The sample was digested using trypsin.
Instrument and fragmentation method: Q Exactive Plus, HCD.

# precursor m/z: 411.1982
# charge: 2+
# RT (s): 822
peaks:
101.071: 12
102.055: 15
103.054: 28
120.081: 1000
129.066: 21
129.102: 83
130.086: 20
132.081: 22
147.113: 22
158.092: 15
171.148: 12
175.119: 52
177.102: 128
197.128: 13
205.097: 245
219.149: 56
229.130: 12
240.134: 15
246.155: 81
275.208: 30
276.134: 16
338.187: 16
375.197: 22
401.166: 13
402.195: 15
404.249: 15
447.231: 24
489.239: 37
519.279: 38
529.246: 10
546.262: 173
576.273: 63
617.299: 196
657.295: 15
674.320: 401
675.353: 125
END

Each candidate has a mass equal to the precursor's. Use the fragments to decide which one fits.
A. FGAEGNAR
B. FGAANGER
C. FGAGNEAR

The answer is FGAGNEAR, option C. Per candidate, the matched b and y ions number 7 for A, 6 for B and 9 for C.

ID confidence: 0.99
Fragment annotation:
* 101.07 = internal GA-CO
* 102.06 = Imm-E
* 120.08 = Imm-F
* 129.07 = internal GA
* 158.09 = y(1)-NH3
* 175.12 = y(1)
* 177.10 = a(2)
* 205.10 = b(2)
* 229.13 = y(2)-NH3
* 246.16 = y(2)
* 276.13 = b(3)
* 375.20 = y(3)
* 402.20 = precursor-H2O(2+)
* 489.24 = y(4)
* 546.26 = y(5)
* 617.30 = y(6)
* 657.30 = y(7)-NH3
* 674.32 = y(7)